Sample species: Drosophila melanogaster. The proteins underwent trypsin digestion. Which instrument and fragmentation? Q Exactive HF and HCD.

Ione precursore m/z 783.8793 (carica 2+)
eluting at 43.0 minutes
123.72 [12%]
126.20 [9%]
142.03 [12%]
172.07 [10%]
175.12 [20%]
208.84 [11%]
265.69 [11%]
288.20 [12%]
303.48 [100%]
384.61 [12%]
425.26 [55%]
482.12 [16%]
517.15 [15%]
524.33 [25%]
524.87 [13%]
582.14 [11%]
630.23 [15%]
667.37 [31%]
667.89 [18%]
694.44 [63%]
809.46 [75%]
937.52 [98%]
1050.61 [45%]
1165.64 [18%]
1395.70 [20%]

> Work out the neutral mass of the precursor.
A neutral mass of 1565.744 Da follows from (m/z − 1.00728) × 2.

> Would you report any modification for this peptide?
No.

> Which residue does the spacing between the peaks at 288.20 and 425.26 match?
Gap of 137.06 observed, consistent with residue mass 137.06 for histidine (H).

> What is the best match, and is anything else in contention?
GNDDDIQDGLVHIR
Confidence: confident

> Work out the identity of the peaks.
y1 (175.12), y2 (288.20), y3 (425.26), y4 (524.33), y6 (694.44), y7 (809.46), y8 (937.52), y9 (1050.61), y10 (1165.64), y12 (1395.70), b2 (172.07), b5 (517.15), b6 (630.23)

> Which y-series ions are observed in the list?
y1, y2, y3, y4, y6, y7, y8, y9, y10 and y12.

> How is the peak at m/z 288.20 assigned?
The identity of the m/z 288.20 peak is y2: the last 2 residues (IR), charge 1+.